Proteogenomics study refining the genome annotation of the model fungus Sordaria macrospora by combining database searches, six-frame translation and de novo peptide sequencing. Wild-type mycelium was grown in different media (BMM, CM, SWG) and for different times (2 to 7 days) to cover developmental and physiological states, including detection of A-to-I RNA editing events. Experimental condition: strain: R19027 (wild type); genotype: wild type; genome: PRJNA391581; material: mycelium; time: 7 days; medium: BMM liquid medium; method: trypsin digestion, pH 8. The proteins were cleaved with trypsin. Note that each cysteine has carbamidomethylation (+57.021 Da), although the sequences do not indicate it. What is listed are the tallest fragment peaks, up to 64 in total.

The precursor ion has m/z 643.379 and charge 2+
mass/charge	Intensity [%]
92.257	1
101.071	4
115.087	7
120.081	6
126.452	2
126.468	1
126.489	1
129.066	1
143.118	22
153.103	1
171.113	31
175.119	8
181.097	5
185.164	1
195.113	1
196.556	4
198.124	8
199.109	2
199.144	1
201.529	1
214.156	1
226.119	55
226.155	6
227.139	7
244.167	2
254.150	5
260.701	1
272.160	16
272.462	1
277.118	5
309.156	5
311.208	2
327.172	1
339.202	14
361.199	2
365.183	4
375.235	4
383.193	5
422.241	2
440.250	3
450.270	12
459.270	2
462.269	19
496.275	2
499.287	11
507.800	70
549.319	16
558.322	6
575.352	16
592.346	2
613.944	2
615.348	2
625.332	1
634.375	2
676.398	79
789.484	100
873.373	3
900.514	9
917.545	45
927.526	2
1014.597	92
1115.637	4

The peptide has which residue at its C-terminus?
Arginine, R.

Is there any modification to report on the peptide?
The answer is no.

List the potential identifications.
GLTPQITLSSIR
Match probability: 0.99

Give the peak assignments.
101.071 [imm. Q]; 143.118 [a2]; 153.103 [b2-H2O]; 171.113 [b2]; 175.119 [y1]; 181.097 [internal-TP-H2O]; 198.124 [internal-PQ-CO]; 199.109 [internal-TP]; 226.119 [internal-PQ]; 244.167 [a3]; 254.150 [b3-H2O]; 272.160 [b3]; 339.202 [internal-PQI]; 375.235 [y3]; 440.250 [internal-LTPQ]; 450.270 [y8-H2O++]; 459.270 [y8++]; 462.269 [y4]; 499.287 [y9-NH3++]; 507.800 [y9++]; 549.319 [y10-H2O++]; 558.322 [y10++]; 575.352 [y5]; 592.346 [b6-H2O]; 634.375 [parent-H2O++]; 676.398 [y6]; 789.484 [y7]; 900.514 [y8-NH3]; 917.545 [y8]; 1014.597 [y9]; 1115.637 [y10]